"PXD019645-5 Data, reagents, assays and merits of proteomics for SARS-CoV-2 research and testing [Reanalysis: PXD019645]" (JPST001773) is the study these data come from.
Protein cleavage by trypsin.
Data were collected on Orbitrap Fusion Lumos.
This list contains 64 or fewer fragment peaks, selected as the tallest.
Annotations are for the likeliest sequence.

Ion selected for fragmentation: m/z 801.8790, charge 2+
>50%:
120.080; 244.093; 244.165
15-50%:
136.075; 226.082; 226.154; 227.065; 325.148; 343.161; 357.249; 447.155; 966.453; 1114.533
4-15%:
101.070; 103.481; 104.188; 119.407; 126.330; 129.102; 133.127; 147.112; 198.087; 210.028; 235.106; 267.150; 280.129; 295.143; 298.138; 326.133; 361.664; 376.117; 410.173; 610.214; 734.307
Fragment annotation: a1 101.070, imm. F 120.080, y1-H2O 129.102, imm. Y 136.075, y1 147.112, b2-H2O 226.082, y2-H2O 226.154, b2-NH3 227.065, internal-AY 235.106, b2 244.093, y2 244.165, internal-FF-CO 267.150, internal-FF 295.143, b3-H2O 325.148, b3-NH3 326.133, b3 343.161, y3 357.249, internal-DME 376.117, internal-FFD 410.173, internal-DMEA 447.155, b6-H2O 734.307, y8 966.453
Peptide: QDVFFDMEAYLPK
How sure: 0.99
Chemical formula: C75H107N15O22S
Calculated monoisotopic mass: 1601.7436 Da
Mass error: -0.1 ppm
Matched intensity: 84%
Observed mass: 1601.743 Da
Order not shown by the fragments: Q1-D2, D6-Y10